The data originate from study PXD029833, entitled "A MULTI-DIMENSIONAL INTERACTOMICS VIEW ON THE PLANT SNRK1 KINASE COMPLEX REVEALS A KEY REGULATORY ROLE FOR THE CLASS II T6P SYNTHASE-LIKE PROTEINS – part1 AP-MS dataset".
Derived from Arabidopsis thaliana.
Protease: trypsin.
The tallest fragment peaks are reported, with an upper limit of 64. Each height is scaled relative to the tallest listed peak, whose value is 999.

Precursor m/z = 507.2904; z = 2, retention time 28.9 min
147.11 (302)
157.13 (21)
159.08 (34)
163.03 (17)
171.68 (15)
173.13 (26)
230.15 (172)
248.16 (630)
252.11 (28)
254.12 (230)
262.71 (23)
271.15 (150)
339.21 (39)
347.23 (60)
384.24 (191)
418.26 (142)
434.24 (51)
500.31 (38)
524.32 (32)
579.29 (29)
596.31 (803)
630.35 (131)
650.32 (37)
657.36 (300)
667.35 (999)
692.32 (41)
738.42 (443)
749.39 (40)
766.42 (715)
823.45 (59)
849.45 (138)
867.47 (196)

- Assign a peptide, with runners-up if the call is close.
  NRIPN(+0.98)AVTK (99%)

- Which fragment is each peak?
  147.11 (y_1); 230.15 (y_2-18); 248.16 (y_2); 254.12 (b_2-17); 271.15 (b_2); 347.23 (y_3); 384.24 (b_3); 418.26 (y_4); 434.24 (b_8^2); 596.31 (b_5); 630.35 (y_6); 650.32 (b_6-17); 667.35 (b_6); 738.42 (a_7); 749.39 (b_7-17); 766.42 (b_7); 849.45 (b_8-18); 867.47 (b_8)

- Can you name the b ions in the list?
  b2, b3, b5, b6, b7 and b8.